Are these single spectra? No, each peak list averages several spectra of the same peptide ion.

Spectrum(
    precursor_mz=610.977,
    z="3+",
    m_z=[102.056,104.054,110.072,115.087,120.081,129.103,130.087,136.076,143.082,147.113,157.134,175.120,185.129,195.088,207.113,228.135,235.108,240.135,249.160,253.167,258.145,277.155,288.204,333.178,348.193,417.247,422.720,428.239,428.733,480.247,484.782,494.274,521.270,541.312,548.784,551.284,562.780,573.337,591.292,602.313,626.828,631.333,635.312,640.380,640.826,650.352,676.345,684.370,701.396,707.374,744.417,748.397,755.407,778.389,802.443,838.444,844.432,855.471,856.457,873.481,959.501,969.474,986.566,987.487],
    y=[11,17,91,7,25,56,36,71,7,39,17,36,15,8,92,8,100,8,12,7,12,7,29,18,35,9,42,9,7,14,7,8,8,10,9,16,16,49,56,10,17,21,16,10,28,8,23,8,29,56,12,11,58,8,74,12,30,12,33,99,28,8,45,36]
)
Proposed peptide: LRDVGVDTMHGVAFGEK [0.99]
Explained intensity: 48%
Cleavages seen: 12 of 16
Fragment annotation: 147.113 = y_1, 333.178 = y_3, 480.247 = y_4, 551.284 = y_5, 650.352 = y_6, 707.374 = y_7, 844.432 = y_8, 422.720 = y_8^2, 541.312 = b_5, 640.380 = b_6, 755.407 = b_7, 856.457 = b_8, 428.733 = b_8^2, 987.487 = b_9, 562.780 = b_10^2, 591.292 = b_11^2, 640.826 = b_12^2, 676.345 = b_13^2, 778.389 = b_15^2, 129.103 = y_1-H2O, 130.087 = y_1-NH3, 258.145 = y_2-H2O, 253.167 = b_2-NH3, 838.444 = b_8-H2O, 959.501 = a_9, 195.088 = HG internal, 228.135 = GVA internal, 102.056 = Imm-E, 104.054 = Imm-M, 110.072 = Imm-H, 120.081 = Imm-F

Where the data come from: The specimen is from Escherichia coli. Note that fragmentation was by HCD.